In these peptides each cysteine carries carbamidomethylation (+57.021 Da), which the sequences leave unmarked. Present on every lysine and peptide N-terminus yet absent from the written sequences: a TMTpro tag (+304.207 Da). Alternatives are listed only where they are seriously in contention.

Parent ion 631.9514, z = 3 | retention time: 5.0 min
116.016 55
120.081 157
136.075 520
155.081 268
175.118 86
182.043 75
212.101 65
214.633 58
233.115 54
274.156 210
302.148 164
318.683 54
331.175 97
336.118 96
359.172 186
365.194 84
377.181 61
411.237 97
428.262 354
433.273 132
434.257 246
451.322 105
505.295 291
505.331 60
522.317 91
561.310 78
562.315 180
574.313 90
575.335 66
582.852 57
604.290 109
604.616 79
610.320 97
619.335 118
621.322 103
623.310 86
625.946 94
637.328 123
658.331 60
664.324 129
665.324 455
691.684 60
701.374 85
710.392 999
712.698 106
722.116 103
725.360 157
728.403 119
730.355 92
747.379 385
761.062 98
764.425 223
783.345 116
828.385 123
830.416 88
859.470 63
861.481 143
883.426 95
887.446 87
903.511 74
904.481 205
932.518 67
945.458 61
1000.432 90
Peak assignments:
mz,ion
175.12,y1 +R
428.26,y4 +PGV
214.63,y4^2+
575.34,y5 +F
747.38,y7 +DG
434.26,b1 +E
505.30,b2 +A
665.32,b3 +C
828.39,b4 +Y
1000.43,b6 +GD
411.24,y4-NH3
730.36,y7-NH3
365.19,y7-H2O^2+
830.42,y8-CH4SO
637.33,a3
625.95,precursor-H2O^3+
302.15,internal-GFP
336.12,internal-YGD
359.17,internal-GFPG
120.08,immonium F
136.08,immonium Y
Interpretation: EACYGDM[Oxidation]DGFPGVR
ID confidence: 99%
Mods: oxidation on M7
Precursor mass error: -1.8 ppm
Intensity explained: 42%
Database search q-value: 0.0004
Protein match: Brevican core protein (BCAN, Q96GW7)
Measured neutral mass: 1892.832 Da

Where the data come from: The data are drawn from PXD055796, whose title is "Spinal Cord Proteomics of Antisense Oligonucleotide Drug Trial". The sample was sourced from Homo sapiens. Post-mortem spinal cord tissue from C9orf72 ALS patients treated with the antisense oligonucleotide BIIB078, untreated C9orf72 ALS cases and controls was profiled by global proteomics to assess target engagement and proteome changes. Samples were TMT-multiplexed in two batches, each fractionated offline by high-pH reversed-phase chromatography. Sample details: run type: fraction series; material: spinal cord tissue; extract: high-pH reversed-phase peptide fraction; fraction: 49. The protease used was trypsin. Recorded with HCD fragmentation (instrument: Orbitrap Astral).